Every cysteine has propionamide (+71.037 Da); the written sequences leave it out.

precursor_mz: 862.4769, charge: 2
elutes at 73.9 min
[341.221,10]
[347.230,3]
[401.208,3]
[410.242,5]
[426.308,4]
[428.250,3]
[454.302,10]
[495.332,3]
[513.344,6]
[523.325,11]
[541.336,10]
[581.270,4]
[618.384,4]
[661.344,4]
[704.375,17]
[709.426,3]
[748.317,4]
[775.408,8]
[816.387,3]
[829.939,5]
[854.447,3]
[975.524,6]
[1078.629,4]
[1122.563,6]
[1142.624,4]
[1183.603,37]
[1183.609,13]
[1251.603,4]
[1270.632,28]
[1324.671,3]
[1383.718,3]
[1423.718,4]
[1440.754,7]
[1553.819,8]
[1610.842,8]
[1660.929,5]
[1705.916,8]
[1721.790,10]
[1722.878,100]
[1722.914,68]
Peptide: IGIGLSPAM[+15.9949]SYSALVTK
Probability correct: 0.99
Alternative assignments: none
Modified residues: oxidation on M9; Molecular formula: C77H130N18O24S; Calculated mass: 1722.9226 Da; Precursor error: +9.6 ppm; Taxon: Homo sapiens; Stretches of unproven order: P7-A8, M9-Y11, S12-L14, V15-K17
Peak labels:
347.23 y3
618.38 y6
1183.60 y11
1270.63 y12
1383.72 y13
1440.75 y14
1553.82 y15
1610.84 y16
341.22 b4
454.30 b5
541.34 b6
709.43 b8
513.34 y5-H2O
1423.72 y14-NH3
523.33 b6-H2O
426.31 a5

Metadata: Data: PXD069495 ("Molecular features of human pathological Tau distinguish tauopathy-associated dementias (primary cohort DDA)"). The sample under study is from Homo sapiens. Recorded for this sample: material: cerebral cortex; clinical group: chronic traumatic encephalopathy; extract: sarkosyl-insoluble fraction. Digestion protease: trypsin. MS/MS acquired on timsTOF Pro.